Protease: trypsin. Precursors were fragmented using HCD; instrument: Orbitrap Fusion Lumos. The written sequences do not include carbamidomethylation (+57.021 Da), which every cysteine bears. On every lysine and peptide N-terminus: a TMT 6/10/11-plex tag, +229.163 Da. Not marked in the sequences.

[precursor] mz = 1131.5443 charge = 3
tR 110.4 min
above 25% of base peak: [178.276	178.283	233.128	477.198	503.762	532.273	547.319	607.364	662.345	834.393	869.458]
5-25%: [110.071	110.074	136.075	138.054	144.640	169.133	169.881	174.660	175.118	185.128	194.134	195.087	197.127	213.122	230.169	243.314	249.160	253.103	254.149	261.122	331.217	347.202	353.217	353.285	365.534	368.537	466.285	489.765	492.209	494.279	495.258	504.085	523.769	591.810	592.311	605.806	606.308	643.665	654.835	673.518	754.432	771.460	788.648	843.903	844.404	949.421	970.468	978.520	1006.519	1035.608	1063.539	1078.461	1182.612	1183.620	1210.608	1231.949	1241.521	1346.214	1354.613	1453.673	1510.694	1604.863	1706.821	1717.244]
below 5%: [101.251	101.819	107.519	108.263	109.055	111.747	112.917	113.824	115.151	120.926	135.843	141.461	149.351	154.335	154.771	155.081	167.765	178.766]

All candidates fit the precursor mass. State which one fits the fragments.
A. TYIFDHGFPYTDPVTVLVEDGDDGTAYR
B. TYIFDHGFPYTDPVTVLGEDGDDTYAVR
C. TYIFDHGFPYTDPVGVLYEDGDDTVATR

Answer: C (TYIFDHGFPYTDPVGVLYEDGDDTVATR). The b and y ions that match come to 15 for A, 15 for B and 25 for C.

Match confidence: 99%
Peak annotations:
m/z 175.118: y1
m/z 347.202: y3
m/z 547.319: y5
m/z 662.345: y6
m/z 834.393: y8
m/z 949.421: y9
m/z 1078.461: y10
m/z 1241.521: y11
m/z 1354.613: y12
m/z 1453.673: y13
m/z 1510.694: y14
m/z 1706.821: y16
m/z 331.217: b1
m/z 494.279: b2
m/z 607.364: b3
m/z 754.432: b4
m/z 869.458: b5
m/z 1006.519: b6
m/z 503.762: b6^2
m/z 1063.539: b7
m/z 532.273: b7^2
m/z 1210.608: b8
m/z 605.806: b8^2
m/z 843.903: b12^2
m/z 970.468: b15^2
m/z 466.285: a2
m/z 978.520: a6
m/z 1182.612: a8
m/z 169.133: internal PV-CO
m/z 195.087: internal HG
m/z 197.127: internal PV
m/z 233.128: internal PY-CO
m/z 254.149: internal PVG
m/z 261.122: internal PY
m/z 353.217: internal PVGV
m/z 477.198: internal PYTD
m/z 110.071: imm(H)
m/z 136.075: imm(Y)
m/z 230.169: whole tag
m/z 844.404: b12^2 iso1
m/z 1183.620: a8 iso1